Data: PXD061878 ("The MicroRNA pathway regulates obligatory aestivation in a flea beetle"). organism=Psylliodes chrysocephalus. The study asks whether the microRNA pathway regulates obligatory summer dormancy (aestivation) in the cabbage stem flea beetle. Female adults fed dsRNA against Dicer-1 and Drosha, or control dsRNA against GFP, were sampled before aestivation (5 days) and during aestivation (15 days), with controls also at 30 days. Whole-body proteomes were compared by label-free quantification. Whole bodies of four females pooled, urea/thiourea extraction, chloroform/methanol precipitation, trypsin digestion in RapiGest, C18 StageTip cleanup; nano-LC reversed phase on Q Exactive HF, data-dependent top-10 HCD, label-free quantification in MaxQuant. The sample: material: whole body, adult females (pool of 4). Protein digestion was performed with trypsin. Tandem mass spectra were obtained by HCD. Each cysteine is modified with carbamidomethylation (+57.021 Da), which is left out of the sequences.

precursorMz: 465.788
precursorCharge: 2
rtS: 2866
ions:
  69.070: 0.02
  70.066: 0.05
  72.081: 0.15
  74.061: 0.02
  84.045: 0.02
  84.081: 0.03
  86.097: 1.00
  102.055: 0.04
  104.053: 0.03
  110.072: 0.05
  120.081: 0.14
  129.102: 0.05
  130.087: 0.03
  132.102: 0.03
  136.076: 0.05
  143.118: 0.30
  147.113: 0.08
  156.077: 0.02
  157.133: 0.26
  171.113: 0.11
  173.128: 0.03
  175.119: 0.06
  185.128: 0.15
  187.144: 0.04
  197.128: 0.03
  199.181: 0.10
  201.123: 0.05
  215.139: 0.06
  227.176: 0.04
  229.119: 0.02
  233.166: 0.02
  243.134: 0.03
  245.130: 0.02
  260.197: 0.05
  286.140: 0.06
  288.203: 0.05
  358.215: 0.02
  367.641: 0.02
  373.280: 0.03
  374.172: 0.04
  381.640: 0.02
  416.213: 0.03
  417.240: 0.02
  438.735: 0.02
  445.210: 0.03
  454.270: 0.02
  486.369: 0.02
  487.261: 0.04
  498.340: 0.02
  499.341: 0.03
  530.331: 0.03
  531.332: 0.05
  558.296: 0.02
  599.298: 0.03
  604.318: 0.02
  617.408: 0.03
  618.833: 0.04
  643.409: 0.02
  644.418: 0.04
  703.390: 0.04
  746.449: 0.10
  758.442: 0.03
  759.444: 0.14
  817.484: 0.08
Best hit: LAEMLLIK
Estimated confidence: 99%
Mods: none; Calculated monoisotopic mass: 929.5620 Da; Share of listed intensity explained: 53%; Bonds covered: 7 of 7; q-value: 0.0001; Organism: Psylliodes chrysocephalus; Stretches of unproven order: none
Peak annotations: 147.11 -> y1 | 260.20 -> y2 | 373.28 -> y3 | 486.37 -> y4 | 617.41 -> y5 | 746.45 -> y6 | 817.48 -> y7 | 185.13 -> b2 | 445.21 -> b4 | 558.30 -> b5 | 129.10 -> y1-H2O | 130.09 -> y1-NH3 | 157.13 -> a2 | 199.18 -> internal LL-CO | 227.18 -> internal LL | 245.13 -> internal ML | 358.22 -> internal MLL | 374.17 -> internal EML | 487.26 -> internal EMLL | 84.05 -> immonium E-H2O | 84.08 -> immonium K-NH3 | 86.10 -> immonium L/I | 102.06 -> immonium E | 104.05 -> immonium M
Likely also present: AVDLLELR (2+, m/z 464.78): 171.11 -> b2 | 175.12 -> y1 | 286.14 -> b3 | 288.20 -> y2 | 530.33 -> y4 | 643.41 -> y5 | 758.44 -> y6